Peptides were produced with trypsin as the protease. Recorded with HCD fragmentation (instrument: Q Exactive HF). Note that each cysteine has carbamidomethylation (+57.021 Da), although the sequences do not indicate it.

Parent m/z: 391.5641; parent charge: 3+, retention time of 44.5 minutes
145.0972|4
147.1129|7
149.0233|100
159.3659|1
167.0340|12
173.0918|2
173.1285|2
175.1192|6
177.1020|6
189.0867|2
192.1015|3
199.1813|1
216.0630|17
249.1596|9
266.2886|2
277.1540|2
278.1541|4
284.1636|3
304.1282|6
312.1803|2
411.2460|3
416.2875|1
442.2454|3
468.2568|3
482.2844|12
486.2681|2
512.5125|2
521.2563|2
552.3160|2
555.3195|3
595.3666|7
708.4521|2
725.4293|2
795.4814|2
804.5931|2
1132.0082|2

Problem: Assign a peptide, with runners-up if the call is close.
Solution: LYTSLIAVHR (secure, 99%)

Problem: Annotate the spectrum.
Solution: y1 at 175.1192; a2 at 249.1596; b2 at 277.1540; y2 at 312.1803; y3 at 411.2460; y4 at 482.2844; y5 at 595.3666; y6 at 708.4521; y7 at 795.4814

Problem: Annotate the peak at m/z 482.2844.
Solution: You are looking at y4 at m/z 482.2844, which corresponds to the last 4 residues (AVHR), charge 1+.

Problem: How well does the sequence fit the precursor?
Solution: A theoretical m/z of 391.5644 puts the error at -0.7 ppm.